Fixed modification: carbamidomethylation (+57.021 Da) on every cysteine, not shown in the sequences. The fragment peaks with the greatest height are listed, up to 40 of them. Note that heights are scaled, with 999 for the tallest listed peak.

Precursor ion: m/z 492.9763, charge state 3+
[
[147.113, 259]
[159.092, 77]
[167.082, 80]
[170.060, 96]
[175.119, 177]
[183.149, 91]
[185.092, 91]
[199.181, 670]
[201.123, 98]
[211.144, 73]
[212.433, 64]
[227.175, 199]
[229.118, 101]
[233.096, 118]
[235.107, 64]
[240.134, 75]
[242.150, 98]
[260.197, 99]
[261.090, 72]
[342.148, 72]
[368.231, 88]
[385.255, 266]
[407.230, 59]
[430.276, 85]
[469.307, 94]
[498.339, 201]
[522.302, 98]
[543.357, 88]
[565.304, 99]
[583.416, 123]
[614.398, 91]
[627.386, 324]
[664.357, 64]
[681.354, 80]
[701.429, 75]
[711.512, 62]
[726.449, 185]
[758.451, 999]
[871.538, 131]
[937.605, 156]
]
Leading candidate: QGLLQPEKPLLLK, probability 90%
PTMs: none | Elemental formula: C69H121N17O18 | Mass error: -0.3 ppm | Bond coverage: 5 of 12 | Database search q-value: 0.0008 | Precursor neutral mass: 1475.907 Da
Identified fragments: 147.113 y1; 260.197 y2; 469.307 y8++; 522.302 b5-H2O; 583.416 y5; 711.512 y6; 937.605 y8

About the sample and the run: The sample originates from Rattus norvegicus. The sample: strain: Sprague-Dawley; material: liver; treatment: none (standard diet alone); dose: 0 mg/kg body weight; medium: standard diet; time: 12 weeks. The protease here was trypsin. MS/MS on Q Exactive, fragmentation by HCD.